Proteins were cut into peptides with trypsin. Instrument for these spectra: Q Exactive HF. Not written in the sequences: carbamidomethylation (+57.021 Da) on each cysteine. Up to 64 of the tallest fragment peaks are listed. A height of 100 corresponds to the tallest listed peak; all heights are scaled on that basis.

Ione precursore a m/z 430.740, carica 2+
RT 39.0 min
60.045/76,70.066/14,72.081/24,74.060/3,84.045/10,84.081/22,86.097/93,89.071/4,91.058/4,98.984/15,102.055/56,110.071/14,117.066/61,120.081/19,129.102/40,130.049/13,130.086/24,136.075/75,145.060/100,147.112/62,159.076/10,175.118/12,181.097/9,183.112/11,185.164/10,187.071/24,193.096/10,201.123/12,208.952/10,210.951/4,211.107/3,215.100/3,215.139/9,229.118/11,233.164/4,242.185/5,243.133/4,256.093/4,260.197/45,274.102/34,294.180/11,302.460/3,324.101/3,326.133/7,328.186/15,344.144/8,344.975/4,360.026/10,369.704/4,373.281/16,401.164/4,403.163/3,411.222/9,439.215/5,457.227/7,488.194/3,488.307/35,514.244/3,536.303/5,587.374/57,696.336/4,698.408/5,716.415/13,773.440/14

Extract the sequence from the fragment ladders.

Precursor at m/z 430.740 and 2+, hence neutral mass 859.465 Da.

The y ions, taken from the C-terminus, build up from water plus a proton (19.018):
y1 147.112: +128.094 = K
y2 260.197: +113.085 = L/I
y3 373.281: +113.084 = L/I
y4 488.307: +115.026 = D
y5 587.374: +99.067 = V
y6 716.415: +129.041 = E
y7 773.440: +57.025 = G
Step from the final y ion to the whole peptide (MH+): 87.03 = S

With a proton (1.007) as the starting point, the b ladder from the N-terminus reads:
b2 145.060: +144.053 = tentatively G + S, order unknown
b3 274.102: +129.042 = E
b5 488.194: +214.092 = tentatively D + V, order unknown
How far from the last b ion to MH+ minus water? 354.27 = unidentified residues

The peptide matched here is SGEVDILK; its mass is calculated as 859.465 Da. The mass differences alone cannot distinguish L from I.

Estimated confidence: 99%
Labelled peaks: b2+ (145.060) | L/I immonium (86.097) | a1+ (60.045) | y1+ (147.112) | a2+ (117.066) | y5+ (587.374) | E immonium (102.055) | y2+ (260.197) | y1-H2O+ (129.102) | y4+ (488.307) | b3+ (274.102) | internal GE (187.071) | V immonium (72.081) | y1-NH3+ (130.086) | K-NH3 immonium (84.081) | y3+ (373.281) | internal VDI (328.186) | y7+ (773.440) | y6+ (716.415) | internal EV-CO (201.123) | internal EV (229.118) | E-H2O immonium (84.045) | internal GE-CO (159.076) | internal EVD (344.144) | internal EVD-H2O (326.133) | internal EVDI (457.227) | y2-H2O+ (242.185) | y6-H2O+ (698.408) | internal GEVD (401.164) | b3-H2O+ (256.093) | internal EV-H2O (211.107) | internal VD (215.100) | b5+ (488.194)